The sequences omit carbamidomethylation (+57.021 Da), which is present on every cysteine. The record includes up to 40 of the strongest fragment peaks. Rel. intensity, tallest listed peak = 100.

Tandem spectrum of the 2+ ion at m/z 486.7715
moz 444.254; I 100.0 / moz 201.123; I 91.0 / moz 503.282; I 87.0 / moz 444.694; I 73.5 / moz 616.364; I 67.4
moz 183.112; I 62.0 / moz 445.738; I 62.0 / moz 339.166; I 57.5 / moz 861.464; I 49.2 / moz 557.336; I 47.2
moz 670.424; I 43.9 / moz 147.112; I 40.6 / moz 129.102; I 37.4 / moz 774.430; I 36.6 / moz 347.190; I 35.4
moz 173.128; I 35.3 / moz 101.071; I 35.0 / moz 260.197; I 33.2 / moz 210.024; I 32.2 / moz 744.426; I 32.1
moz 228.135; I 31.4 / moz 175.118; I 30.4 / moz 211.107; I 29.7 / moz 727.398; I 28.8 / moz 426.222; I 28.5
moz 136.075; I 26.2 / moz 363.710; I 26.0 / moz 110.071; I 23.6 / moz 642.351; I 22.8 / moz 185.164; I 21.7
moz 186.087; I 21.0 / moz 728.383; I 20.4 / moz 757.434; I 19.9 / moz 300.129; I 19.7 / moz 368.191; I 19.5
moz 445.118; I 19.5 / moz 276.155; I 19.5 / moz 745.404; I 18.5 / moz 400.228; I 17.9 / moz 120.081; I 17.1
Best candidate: EVQLGVAEK
Confidence in the match: 99%
Molecular formula: C42H73N11O15
Calculated monoisotopic mass: 971.5288 Da
Error: -0.3 ppm
Matched intensity: 41%
Cleavages seen: 6 of 8
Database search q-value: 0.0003
From protein: RNA-binding motif protein, X-linked 2 (Rbmx2, B0BN49)
Position in protein: 17-25
Protein's organism: Rattus norvegicus
Observed mass: 971.528 Da
Annotation: 101.071 is immonium Q | 129.102 is y1-H2O+ | 147.112 is y1+ | 201.123 is a2+ | 211.107 is b2-H2O+ | 228.135 is int(GVA) | 276.155 is y2+ | 339.166 is b3-H2O+ | 347.190 is y3+ | 363.710 is y7-H2O++ | 503.282 is y5+ | 616.364 is y6+ | 727.398 is y7-NH3+ | 744.426 is y7+

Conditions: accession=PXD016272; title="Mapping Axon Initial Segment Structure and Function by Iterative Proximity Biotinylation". Sample organism: Rattus norvegicus. Sample details: strain: Sprague-Dawley; material: primary hippocampal neurons; extract: streptavidin pull-down of biotinylated proteins. The digestion used trypsin. Ions fragmented via HCD.